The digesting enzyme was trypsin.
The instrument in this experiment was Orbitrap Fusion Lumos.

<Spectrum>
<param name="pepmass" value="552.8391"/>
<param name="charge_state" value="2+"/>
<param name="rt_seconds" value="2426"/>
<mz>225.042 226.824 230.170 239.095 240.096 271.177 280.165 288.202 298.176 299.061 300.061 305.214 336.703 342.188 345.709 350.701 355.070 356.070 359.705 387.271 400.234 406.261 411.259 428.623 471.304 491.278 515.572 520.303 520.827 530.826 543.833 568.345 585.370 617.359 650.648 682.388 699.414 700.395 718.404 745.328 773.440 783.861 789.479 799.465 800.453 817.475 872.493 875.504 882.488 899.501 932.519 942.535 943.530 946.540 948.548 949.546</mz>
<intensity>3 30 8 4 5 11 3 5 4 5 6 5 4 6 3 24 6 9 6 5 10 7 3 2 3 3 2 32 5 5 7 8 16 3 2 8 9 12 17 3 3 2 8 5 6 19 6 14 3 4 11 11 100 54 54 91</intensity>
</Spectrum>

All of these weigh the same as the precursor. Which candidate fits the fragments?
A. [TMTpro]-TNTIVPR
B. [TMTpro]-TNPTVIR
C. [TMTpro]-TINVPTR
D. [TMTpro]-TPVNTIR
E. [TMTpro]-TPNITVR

Result: B, [TMTpro]-TNPTVIR. For the b and y ions, the match counts are 4 for A, 9 for B, 2 for C, 4 for D and 3 for E.

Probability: 98%
Interpreted peaks: y_2 288.20 | y_3 387.27 | y_5 585.37 | y_6 699.41 | b_1 406.26 | b_2 520.30 | b_3 617.36 | b_4 718.40 | b_5 817.48 | y_2-NH3 271.18 | y_5-NH3 568.35 | y_6-NH3 682.39 | b_4-H2O 700.40 | b_5-H2O 799.47 | b_5-NH3 800.45 | a_5 789.48 | parent-H2O++ 543.83 | PTV-H2O internal 280.17 | PTV internal 298.18 | PTVI internal 411.26 | cleaved tag 305.21